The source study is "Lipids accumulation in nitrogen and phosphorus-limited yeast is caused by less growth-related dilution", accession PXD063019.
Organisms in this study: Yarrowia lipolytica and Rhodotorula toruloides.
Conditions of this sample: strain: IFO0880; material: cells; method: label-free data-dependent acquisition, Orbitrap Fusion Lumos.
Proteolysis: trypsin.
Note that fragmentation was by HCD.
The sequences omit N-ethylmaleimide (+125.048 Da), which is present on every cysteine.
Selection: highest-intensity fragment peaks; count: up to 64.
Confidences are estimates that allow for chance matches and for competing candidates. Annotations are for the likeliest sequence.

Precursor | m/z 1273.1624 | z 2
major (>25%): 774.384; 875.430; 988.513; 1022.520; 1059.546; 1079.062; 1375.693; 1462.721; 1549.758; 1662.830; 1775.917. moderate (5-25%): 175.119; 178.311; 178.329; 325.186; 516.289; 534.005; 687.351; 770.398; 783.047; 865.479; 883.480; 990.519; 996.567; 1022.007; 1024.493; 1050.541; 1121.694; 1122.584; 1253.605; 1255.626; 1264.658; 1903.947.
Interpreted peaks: y1 175.119, y5 516.289, y7 687.351, y8 774.384, y9 875.430, y10 988.513, y11 1059.546, y14 1375.693, y15 1462.721, y16 1549.758, y17 1662.830, y18 1775.917, y19 1903.947, y21++ 1050.541, y22++ 1079.062, y23++ 1122.584, b8 770.398, b9 883.480, b10 996.567, b9-H2O 865.479, precursor-NH3++ 1264.658, internal PVQ 325.186
Best hit: STISGPVQLLSSTNTALTSGNGGNLR (99%)
Mass error: -1.6 ppm
Cleavages seen: 16 of 25
Residues the ladder does not order: S1-I3, P6-V7, T13-T15, G20-N21, G22-L25